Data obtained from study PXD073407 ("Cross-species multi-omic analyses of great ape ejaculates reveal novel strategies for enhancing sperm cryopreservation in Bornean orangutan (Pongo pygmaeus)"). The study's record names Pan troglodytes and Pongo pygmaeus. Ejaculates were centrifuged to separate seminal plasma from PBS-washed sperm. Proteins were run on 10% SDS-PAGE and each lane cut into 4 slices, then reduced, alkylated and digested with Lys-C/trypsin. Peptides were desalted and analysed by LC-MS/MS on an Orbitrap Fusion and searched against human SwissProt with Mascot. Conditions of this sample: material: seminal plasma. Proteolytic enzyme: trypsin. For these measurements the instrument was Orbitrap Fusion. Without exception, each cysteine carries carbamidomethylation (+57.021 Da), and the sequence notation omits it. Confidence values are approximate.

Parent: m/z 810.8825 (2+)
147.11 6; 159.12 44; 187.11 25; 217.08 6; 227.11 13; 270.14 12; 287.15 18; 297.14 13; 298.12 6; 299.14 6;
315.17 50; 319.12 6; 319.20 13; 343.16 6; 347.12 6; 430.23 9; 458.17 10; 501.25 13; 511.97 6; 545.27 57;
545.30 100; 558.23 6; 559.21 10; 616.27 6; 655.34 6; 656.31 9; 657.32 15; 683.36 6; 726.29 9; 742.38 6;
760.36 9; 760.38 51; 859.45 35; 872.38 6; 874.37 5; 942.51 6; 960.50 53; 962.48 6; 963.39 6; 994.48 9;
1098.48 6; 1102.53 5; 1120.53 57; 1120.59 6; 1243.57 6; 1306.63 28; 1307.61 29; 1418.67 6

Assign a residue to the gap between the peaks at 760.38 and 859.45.
The residue matching the gap of 99.07 is valine (V), residue mass 99.07.

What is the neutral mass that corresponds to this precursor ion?
M = (m/z − 1.00728) × 2 = 1619.750 Da.

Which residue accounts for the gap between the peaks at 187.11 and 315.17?
It works out to 128.06, which fits glutamine (Q) (residue mass 128.06).

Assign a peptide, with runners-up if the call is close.
#1 SVQWCTVSQPEATK: very strong, 99%

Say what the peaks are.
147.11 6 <y1>; 159.12 44 <a2>; 187.11 25 <b2>; 217.08 6 <?>; 227.11 13 <?>; 270.14 12 <?>; 287.15 18 <?>; 297.14 13 <?>; 298.12 6 <?>; 299.14 6 <?>;
315.17 50 <b3>; 319.12 6 <?>; 319.20 13 <y3>; 343.16 6 <?>; 347.12 6 <int. WC>; 430.23 9 <y8(2+)>; 458.17 10 <?>; 501.25 13 <b4>; 511.97 6 <?>; 545.27 57 <?>;
545.30 100 <y5>; 558.23 6 <?>; 559.21 10 <?>; 616.27 6 <?>; 655.34 6 <y6-H2O>; 656.31 9 <y6-NH3>; 657.32 15 <?>; 683.36 6 <?>; 726.29 9 <?>; 742.38 6 <y7-H2O>;
760.36 9 <?>; 760.38 51 <y7>; 859.45 35 <y8>; 872.38 6 <?>; 874.37 5 <?>; 942.51 6 <?>; 960.50 53 <y9>; 962.48 6 <?>; 963.39 6 <?>; 994.48 9 <?>;
1098.48 6 <?>; 1102.53 5 <y10-H2O>; 1120.53 57 <y10>; 1120.59 6 <?>; 1243.57 6 <?>; 1306.63 28 <y11>; 1307.61 29 <?>; 1418.67 6 <?>

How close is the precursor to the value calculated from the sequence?
We calculate m/z 810.8880, so the error is -6.7 ppm.

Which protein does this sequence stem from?
Lactotransferrin (CK820_G0005229, A0A2J8PAE9, Pan troglodytes), residues 36 to 49; the same sequence is also encoded elsewhere (other genes: 1).